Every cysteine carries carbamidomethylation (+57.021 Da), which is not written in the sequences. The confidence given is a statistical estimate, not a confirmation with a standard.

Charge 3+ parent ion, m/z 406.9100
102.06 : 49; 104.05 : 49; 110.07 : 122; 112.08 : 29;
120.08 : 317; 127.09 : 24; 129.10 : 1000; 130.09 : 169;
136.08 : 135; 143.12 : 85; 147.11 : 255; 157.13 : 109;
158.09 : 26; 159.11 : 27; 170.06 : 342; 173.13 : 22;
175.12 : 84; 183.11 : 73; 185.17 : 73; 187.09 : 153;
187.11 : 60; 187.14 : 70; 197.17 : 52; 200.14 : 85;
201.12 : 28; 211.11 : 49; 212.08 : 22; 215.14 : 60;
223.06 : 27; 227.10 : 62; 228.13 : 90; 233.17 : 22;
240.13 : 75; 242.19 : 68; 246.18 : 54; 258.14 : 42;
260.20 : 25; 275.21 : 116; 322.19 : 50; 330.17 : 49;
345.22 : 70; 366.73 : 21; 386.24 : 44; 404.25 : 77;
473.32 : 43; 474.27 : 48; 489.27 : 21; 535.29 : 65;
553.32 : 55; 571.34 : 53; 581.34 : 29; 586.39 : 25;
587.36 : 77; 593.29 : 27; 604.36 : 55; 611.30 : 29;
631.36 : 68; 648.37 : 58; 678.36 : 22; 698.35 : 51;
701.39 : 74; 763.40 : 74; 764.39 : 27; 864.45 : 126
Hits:
* IKITDLMEKK, very high
Elemental formula: C54H99N13O16S
Monoisotopic mass: 1217.7053 Da
Intensity explained: 42%
Protein's organism: Homo sapiens
Measured neutral mass: 1217.708 Da
Fragment matches:
102.06 : 49 "immonium E"; 104.05 : 49 "immonium M"; 110.07 : 122 "unknown"; 112.08 : 29 "unknown";
120.08 : 317 "unknown"; 127.09 : 24 "unknown"; 129.10 : 1000 "y1-H2O"; 130.09 : 169 "y1-NH3";
136.08 : 135 "unknown"; 143.12 : 85 "unknown"; 147.11 : 255 "y1"; 157.13 : 109 "unknown";
158.09 : 26 "unknown"; 159.11 : 27 "unknown"; 170.06 : 342 "unknown"; 173.13 : 22 "unknown";
175.12 : 84 "unknown"; 183.11 : 73 "unknown"; 185.17 : 73 "unknown"; 187.09 : 153 "unknown";
187.11 : 60 "unknown"; 187.14 : 70 "unknown"; 197.17 : 52 "unknown"; 200.14 : 85 "unknown";
201.12 : 28 "unknown"; 211.11 : 49 "unknown"; 212.08 : 22 "unknown"; 215.14 : 60 "unknown";
223.06 : 27 "unknown"; 227.10 : 62 "unknown"; 228.13 : 90 "unknown"; 233.17 : 22 "unknown";
240.13 : 75 "unknown"; 242.19 : 68 "b2"; 246.18 : 54 "unknown"; 258.14 : 42 "unknown";
260.20 : 25 "unknown"; 275.21 : 116 "y2"; 322.19 : 50 "unknown"; 330.17 : 49 "int. ITD";
345.22 : 70 "unknown"; 366.73 : 21 "unknown"; 386.24 : 44 "y3-H2O"; 404.25 : 77 "y3";
473.32 : 43 "unknown"; 474.27 : 48 "unknown"; 489.27 : 21 "y8++"; 535.29 : 65 "y4";
553.32 : 55 "y9++"; 571.34 : 53 "b5"; 581.34 : 29 "unknown"; 586.39 : 25 "unknown";
587.36 : 77 "unknown"; 593.29 : 27 "unknown"; 604.36 : 55 "unknown"; 611.30 : 29 "unknown";
631.36 : 68 "unknown"; 648.37 : 58 "y5"; 678.36 : 22 "unknown"; 698.35 : 51 "unknown";
701.39 : 74 "unknown"; 763.40 : 74 "y6"; 764.39 : 27 "unknown"; 864.45 : 126 "y7"

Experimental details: organism=Homo sapiens. The sample: material: peripheral blood mononuclear cells; treatment: inflammatory stimulation plus dexamethasone; extract: cytoplasmic proteins. Protease used: trypsin. Fragmentation by HCD.